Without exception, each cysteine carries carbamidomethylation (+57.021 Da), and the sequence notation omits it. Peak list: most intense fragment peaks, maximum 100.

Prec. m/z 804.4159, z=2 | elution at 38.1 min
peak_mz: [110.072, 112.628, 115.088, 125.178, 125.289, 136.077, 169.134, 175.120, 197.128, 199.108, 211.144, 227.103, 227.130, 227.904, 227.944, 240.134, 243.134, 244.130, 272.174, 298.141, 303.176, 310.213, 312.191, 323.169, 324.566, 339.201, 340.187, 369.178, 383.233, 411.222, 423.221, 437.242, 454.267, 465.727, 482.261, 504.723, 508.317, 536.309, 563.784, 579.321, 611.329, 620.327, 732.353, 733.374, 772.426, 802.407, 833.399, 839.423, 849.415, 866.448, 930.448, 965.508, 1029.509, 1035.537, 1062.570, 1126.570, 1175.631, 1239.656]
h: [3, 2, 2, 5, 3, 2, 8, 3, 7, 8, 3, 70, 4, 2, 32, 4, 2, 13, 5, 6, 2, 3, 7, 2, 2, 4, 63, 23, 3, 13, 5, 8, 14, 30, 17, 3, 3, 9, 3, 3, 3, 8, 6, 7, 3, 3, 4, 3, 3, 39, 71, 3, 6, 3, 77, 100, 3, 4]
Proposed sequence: AAPELPVPTGGPM[+15.9949]AGAR (98%)
Elemental formula: C69H114N20O22S
Monoisotopic mass: 1606.8137 Da
Backbone bonds with an ion: 10 of 16
From protein: V-type proton ATPase subunit B, brain isoform (Atp6v1b2, P62814)
Location: 13-29
Specificity: one end was not made by the enzyme
Order not shown by the fragments: G10-A14, G15-A16
Identified fragments:
175.12: y1
303.18: y3
732.35: y8
833.40: y9
930.45: y10
465.73: y10++
1029.51: y11
1126.57: y12
563.78: y12++
1239.66: y13
620.33: y13++
733.37: y15++
240.13: b3
369.18: b4
482.26: b5
579.32: b6
866.45: y10-CH4SO
1062.57: y12-CH4SO
611.33: y13-H2O++
115.09: a2
454.27: a5
298.14: APE internal
310.21: LPV internal
340.19: PEL internal
411.22: APEL internal
437.24: PELP internal
536.31: PELPV internal

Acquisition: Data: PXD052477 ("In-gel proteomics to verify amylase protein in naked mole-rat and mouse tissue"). Species listed for the study: Mus musculus and Heterocephalus glaber. The sample: extract: in-gel tryptic digest. The proteins had been digested by trypsin. These are HCD spectra acquired on Orbitrap Exploris 480.